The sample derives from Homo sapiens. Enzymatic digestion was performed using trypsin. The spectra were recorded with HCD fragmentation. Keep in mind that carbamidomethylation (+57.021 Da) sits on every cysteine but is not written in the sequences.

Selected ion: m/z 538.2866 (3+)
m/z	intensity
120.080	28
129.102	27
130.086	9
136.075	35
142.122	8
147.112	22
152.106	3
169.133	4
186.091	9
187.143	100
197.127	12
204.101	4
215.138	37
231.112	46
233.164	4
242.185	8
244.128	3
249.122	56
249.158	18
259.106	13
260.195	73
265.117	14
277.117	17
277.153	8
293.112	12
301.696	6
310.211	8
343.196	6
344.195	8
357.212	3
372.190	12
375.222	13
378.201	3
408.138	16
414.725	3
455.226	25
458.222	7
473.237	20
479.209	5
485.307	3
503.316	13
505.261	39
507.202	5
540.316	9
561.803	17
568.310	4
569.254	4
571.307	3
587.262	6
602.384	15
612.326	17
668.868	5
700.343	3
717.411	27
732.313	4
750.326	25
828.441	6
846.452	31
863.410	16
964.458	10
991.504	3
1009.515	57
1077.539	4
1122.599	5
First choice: EFLTIYEDVKDLK
Confidence: 0.99
Modified residues: none | Elemental formula: C75H117N15O24 | Mass error: -1.0 ppm | Explained intensity: 79% | Bond coverage: 11 of 12 | Protein match: Natural killer cell receptor 2B4 (CD244, Q9BZW8) | Position in protein: 266-278 | Protein's organism: Homo sapiens | Neutral mass: 1611.838 Da | Stretches of unproven order: E1-F2
Matched peaks:
120.080	28	F immonium
129.102	27	y1-H2O
130.086	9	y1-NH3
136.075	35	Y immonium
142.122	8	unknown
147.112	22	y1
152.106	3	unknown
169.133	4	unknown
186.091	9	unknown
187.143	100	internal LT-CO
197.127	12	internal LT-H2O
204.101	4	unknown
215.138	37	internal LT
231.112	46	unknown
233.164	4	unknown
242.185	8	y2-H2O
244.128	3	internal KD
249.122	56	a2
249.158	18	internal IY-CO
259.106	13	b2-H2O
260.195	73	y2
265.117	14	internal YE-CO
277.117	17	b2
277.153	8	internal IY
293.112	12	internal YE
301.696	6	y5 2+
310.211	8	unknown
343.196	6	internal DVK
344.195	8	unknown
357.212	3	y3-H2O
372.190	12	b3-H2O
375.222	13	y3
378.201	3	internal TIY
408.138	16	internal YED
414.725	3	y7-H2O 2+
455.226	25	unknown
458.222	7	internal DVKD
473.237	20	b4-H2O
479.209	5	unknown
485.307	3	y4-H2O
503.316	13	y4
505.261	39	y8 2+
507.202	5	internal YEDV
540.316	9	unknown
561.803	17	y9 2+
568.310	4	unknown
569.254	4	unknown
571.307	3	unknown
587.262	6	unknown
602.384	15	y5
612.326	17	y10 2+
668.868	5	y11 2+
700.343	3	unknown
717.411	27	y6
732.313	4	unknown
750.326	25	unknown
828.441	6	y7-H2O
846.452	31	y7
863.410	16	unknown
964.458	10	unknown
991.504	3	y8-H2O
1009.515	57	y8
1077.539	4	unknown
1122.599	5	y9